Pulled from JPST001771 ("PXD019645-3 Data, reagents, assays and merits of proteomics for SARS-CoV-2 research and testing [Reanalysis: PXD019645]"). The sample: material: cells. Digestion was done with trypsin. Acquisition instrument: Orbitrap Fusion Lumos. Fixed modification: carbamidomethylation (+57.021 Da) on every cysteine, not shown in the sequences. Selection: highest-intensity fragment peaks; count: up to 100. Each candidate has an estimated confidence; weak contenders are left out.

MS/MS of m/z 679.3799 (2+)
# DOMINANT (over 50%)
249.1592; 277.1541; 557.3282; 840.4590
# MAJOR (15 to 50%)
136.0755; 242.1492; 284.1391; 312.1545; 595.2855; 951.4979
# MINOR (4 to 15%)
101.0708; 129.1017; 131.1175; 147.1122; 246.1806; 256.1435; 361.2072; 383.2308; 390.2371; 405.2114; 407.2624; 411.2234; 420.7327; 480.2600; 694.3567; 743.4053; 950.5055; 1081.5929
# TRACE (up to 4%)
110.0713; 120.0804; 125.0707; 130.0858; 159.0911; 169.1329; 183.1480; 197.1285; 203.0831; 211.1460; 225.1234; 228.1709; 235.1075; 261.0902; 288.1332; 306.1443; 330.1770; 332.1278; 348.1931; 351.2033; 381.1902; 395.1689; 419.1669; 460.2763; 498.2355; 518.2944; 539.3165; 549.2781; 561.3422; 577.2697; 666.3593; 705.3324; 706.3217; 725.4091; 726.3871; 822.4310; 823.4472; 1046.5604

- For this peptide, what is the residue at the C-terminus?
  Lysine (K)

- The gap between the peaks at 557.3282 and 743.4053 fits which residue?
  The gap is 186.0771, which matches tryptophan (W), residue mass 186.0793.

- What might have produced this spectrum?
  LYLQPWPVDVK (0.99)

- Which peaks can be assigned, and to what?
  - y1 +K, 147.1122
- y2 +V, 246.1806
- y3 +D, 361.2072
- y4 +V, 460.2763
- y5 +P, 557.3282
- y6 +W, 743.4053
- y7 +P, 840.4590
- y7^2+, 420.7327
- y9 +LQ, 1081.5929
- b2 +LY, 277.1541
- b3 +L, 390.2371
- b4 +Q, 518.2944
- y1-18, 129.1017
- y1-17, 130.0858
- y2-18, 228.1709
- y5-18, 539.3165
- y8-18, 950.5055
- y8-17, 951.4979
- a2, 249.1592
- int. PV-28, 169.1329
- int. PV, 197.1285
- int. LQ, 242.1492
- int. PW-28, 256.1435
- int. PW, 284.1391
- int. PVD, 312.1545
- int. PWP, 381.1902
- int. YLQ, 405.2114
- int. PVDV, 411.2234
- int. PWPV, 480.2600
- int. WPVD, 498.2355
- int. PWPVD, 595.2855
- int. PWPVDV, 694.3567
- immonium Q, 101.0708
- immonium Y, 136.0755
- immonium W, 159.0911

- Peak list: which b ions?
  b2, b3 and b4.

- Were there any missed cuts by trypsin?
  Count: 0.

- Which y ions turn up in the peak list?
  y1, y2, y3, y4, y5, y6, y7 and y9.

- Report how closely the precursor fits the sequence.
  The theoretical value, m/z 679.3794, yields a relative error of +0.8 ppm.